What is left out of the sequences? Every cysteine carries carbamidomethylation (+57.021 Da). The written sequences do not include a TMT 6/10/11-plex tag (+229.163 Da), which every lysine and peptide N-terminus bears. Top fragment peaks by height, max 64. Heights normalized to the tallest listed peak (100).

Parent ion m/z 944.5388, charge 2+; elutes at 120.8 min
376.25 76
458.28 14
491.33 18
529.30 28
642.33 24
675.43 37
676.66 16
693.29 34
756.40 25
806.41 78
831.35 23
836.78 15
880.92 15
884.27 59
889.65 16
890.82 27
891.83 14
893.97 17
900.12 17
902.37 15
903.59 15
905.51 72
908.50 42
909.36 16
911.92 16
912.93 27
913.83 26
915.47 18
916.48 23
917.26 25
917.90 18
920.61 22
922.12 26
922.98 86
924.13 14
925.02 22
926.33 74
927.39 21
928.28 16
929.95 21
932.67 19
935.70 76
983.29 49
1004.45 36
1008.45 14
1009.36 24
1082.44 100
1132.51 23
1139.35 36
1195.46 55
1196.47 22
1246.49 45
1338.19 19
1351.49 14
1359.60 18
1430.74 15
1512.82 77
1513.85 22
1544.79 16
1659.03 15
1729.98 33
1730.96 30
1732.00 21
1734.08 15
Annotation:
376.25 → y1
491.33 → y2
693.29 → y3
806.41 → y4
905.51 → y5
1004.45 → y6
1132.51 → y7
1246.49 → y8
1359.60 → y9
1430.74 → y10
1544.79 → y11
458.28 → b2
529.30 → b3
642.33 → b4
756.40 → b5
884.27 → b6
983.29 → b7
1082.44 → b8
1195.46 → b9
1512.82 → b11
935.70 → parent-18^2
1196.47 → b9 iso1
1513.85 → b11 iso1
Interpretation: NNALNQVVLW(ox)DK
ID confidence: 90%
PTMs: oxidation on W10
Elemental formula: C79[13C]8H140N20[15N]2O24
Intensity explained: 50%
Bonds covered: 11 of 11
Source protein: Signal peptidase complex subunit 3 (SPCS3, P61009)
Position in protein: 97-108
Measured neutral mass: 1887.063 Da
Order not fixed by the main ion series: none

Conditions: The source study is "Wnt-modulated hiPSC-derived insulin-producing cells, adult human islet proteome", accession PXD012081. The sample was obtained from Homo sapiens. Conditions of this sample: run type: fraction series; material: hiPSC-derived pancreatic endocrine cells and adult pancreatic islets (mixed in TMT pool); extract: basic pH reversed-phase peptide fraction. Peptides were generated by digestion with trypsin. These are CID spectra acquired on Orbitrap Fusion. Fragments were measured at unit resolution, so match them within 0.5 m/z.